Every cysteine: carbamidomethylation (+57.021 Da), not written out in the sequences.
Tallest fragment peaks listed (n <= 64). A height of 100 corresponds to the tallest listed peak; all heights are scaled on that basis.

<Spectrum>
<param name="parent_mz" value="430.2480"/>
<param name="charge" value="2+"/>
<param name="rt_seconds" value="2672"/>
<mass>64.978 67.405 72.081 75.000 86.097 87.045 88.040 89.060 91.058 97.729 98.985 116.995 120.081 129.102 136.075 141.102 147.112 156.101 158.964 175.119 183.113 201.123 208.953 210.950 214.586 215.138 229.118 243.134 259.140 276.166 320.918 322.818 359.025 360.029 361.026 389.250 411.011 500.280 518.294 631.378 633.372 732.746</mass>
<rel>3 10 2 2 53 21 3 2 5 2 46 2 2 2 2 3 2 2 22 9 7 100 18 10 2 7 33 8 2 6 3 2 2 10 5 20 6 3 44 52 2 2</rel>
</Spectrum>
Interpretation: DLLELTR - 0.99
Molecular formula: C37H66N10O13 | Backbone bonds with an ion: 5 of 6 | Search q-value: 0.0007 | Taxon: Homo sapiens | Observed mass: 858.481 Da
Ion assignments: 201.12 [a2]; 86.10 [imm L/I]; 631.38 [y5]; 518.29 [y4]; 229.12 [b2]; 389.25 [y3]; 175.12 [y1]; 243.13 [internal LE]; 215.14 [internal LT]; 276.17 [y2]; 88.04 [a1]; 500.28 [y4-H2O]; 259.14 [y2-NH3]

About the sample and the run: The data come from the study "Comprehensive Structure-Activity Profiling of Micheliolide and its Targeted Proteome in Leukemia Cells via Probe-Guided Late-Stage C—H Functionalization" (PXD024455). The sample comes from Homo sapiens. Sample details: strain: M9-ENL1; material: cell lysate; extract: neutravidin pull-down with biotinylated micheliolide probe. Digest: trypsin. The spectra come from Q Exactive Plus, and fragmentation was by HCD.